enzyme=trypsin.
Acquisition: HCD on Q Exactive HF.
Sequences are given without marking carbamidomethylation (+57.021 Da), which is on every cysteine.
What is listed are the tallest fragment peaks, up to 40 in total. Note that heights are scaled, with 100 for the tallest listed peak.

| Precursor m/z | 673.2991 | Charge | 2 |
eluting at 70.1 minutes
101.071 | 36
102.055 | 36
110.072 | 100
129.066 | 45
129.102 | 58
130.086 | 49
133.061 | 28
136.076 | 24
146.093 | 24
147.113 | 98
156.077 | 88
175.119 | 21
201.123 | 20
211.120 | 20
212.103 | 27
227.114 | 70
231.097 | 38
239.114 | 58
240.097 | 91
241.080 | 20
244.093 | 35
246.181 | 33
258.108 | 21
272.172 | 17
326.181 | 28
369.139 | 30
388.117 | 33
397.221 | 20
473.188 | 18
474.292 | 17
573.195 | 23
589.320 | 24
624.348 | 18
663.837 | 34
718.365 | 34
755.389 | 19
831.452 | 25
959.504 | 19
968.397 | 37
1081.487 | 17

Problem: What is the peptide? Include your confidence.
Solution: EEM(+15.99)NAMNLAVAH (99%)

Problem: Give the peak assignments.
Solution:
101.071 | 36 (?)
102.055 | 36 (a1+)
110.072 | 100 (H immonium)
129.066 | 45 (?)
129.102 | 58 (?)
130.086 | 49 (?)
133.061 | 28 (?)
136.076 | 24 (?)
146.093 | 24 (?)
147.113 | 98 (?)
156.077 | 88 (y1+)
175.119 | 21 (?)
201.123 | 20 (?)
211.120 | 20 (?)
212.103 | 27 (?)
227.114 | 70 (y2+)
231.097 | 38 (a2+)
239.114 | 58 (?)
240.097 | 91 (?)
241.080 | 20 (b2-H2O+)
244.093 | 35 (?)
246.181 | 33 (?)
258.108 | 21 (?)
272.172 | 17 (?)
326.181 | 28 (y3+)
369.139 | 30 (?)
388.117 | 33 (b3-H2O+)
397.221 | 20 (y4+)
473.188 | 18 (?)
474.292 | 17 (?)
573.195 | 23 (b5-H2O+)
589.320 | 24 (?)
624.348 | 18 (y6+)
663.837 | 34 (?)
718.365 | 34 (?)
755.389 | 19 (y7+)
831.452 | 25 (?)
959.504 | 19 (?)
968.397 | 37 (?)
1081.487 | 17 (?)

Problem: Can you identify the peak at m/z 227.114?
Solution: You are looking at y2+ at m/z 227.114, which corresponds to the last 2 residues (AH), charge 1+.